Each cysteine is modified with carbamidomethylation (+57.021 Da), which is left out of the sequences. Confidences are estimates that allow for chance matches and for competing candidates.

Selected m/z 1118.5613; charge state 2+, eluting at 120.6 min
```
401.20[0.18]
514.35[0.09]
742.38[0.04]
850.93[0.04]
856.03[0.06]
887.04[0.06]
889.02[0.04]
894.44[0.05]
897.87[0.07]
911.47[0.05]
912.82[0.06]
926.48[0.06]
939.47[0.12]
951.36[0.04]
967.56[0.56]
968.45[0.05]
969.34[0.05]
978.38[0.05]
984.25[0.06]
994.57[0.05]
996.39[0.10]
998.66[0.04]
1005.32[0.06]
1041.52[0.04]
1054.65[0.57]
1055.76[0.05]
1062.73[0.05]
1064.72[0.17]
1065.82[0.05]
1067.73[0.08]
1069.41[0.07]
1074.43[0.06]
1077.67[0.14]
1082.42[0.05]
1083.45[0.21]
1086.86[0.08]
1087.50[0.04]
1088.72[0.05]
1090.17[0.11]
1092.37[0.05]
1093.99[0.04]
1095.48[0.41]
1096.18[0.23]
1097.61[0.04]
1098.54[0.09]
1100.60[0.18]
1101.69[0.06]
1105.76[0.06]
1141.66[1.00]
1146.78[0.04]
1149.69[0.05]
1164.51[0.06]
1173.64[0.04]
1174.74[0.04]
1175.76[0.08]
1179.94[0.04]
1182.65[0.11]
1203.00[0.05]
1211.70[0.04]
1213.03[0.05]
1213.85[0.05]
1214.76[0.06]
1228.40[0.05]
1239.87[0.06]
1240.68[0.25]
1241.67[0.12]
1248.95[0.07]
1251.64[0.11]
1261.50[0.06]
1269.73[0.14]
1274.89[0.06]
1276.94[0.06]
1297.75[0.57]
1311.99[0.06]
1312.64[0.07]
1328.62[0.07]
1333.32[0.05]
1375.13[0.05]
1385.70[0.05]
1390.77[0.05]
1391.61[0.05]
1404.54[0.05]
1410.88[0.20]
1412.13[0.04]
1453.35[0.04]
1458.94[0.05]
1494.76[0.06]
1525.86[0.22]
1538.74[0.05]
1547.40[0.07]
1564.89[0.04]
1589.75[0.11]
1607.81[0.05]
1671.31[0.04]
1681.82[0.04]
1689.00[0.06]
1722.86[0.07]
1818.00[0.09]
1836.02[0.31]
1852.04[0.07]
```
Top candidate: VDGIYYDLGVSSPQLDIPER
Estimated probability: 0.99
Chemical formula: C100H154N24O34; Explained intensity: 57%; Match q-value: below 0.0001; Source protein: Ribosomal RNA small subunit methyltransferase H (rsmH, A6QG79); Protein positions: 94-113; Taxon: Staphylococcus aureus; Precursor neutral mass: 2235.108 Da; Residues whose order the peaks leave open: V1-I4, P13-Q14, P18-R20
Fragment ions: y10 at 1141.66 | y12 at 1297.75 | y9 at 1054.65 | y8 at 967.56 | b10 at 1095.48 | b17 at 1836.02 | y11 at 1240.68 | y14 at 1525.86 | y13 at 1410.88 | y3 at 401.20 | b12 at 1269.73 | b10-H2O at 1077.67 | b8 at 939.47 | y11+i at 1241.67 | b12-H2O at 1251.64 | b11 at 1182.65 | b15-H2O at 1589.75 | b9 at 996.39 | y4 at 514.35 | b17-H2O at 1818.00 | b16 at 1722.86 | y16 at 1852.04 | b14 at 1494.76 | y15 at 1689.00 | y16^2 at 926.48 | y9+i at 1055.76 | b15 at 1607.81 | a8 at 911.47 | y6 at 742.38

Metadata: Sample from Staphylococcus aureus subsp. aureus str. Newman. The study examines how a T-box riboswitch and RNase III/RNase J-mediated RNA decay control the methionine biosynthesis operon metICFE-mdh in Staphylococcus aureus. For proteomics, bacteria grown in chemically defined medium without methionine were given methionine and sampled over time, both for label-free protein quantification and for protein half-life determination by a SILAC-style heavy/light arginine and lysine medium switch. The proteins were cleaved with trypsin. Fragmentation | CID. Low-resolution MS/MS; allow 0.5 m/z on fragment masses.